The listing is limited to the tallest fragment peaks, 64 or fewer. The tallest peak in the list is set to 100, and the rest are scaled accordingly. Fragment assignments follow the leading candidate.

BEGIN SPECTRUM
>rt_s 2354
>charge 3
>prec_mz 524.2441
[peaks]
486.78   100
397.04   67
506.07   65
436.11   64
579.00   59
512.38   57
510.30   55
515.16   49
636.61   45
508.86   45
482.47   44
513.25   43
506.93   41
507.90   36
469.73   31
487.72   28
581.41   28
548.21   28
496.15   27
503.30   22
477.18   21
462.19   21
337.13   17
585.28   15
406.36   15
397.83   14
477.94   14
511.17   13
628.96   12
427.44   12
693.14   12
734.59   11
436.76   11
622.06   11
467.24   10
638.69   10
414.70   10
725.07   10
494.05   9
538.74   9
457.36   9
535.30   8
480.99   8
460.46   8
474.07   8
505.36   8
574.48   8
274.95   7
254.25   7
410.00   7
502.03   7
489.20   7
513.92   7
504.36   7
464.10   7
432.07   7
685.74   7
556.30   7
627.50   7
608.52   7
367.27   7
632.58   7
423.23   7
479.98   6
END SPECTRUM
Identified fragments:
- 436.11: y8^2+
- 477.18: y4
- 486.78: y9^2+
- 512.38: b10^2+
- 548.21: y5
- 579.00: y11^2+
- 636.61: y12^2+
- 693.14: y13^2+
Leading candidate: EGLDLATHGEAAYHS
Match confidence: 0.99
PTMs: none; Elemental formula: C67H99N19O25; Error: +2.9 ppm; Explained intensity: 28%; Backbone bonds with an ion: 7 of 14; Observed mass: 1569.710 Da; Residues whose order the peaks leave open: E1-G2, L5-A6, H8-E10, A12-S15

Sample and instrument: The digest was prepared with trypsin. The mass spectrometer used for acquisition was LTQ Orbitrap Elite. Expect fragment mass errors of up to 0.5 m/z.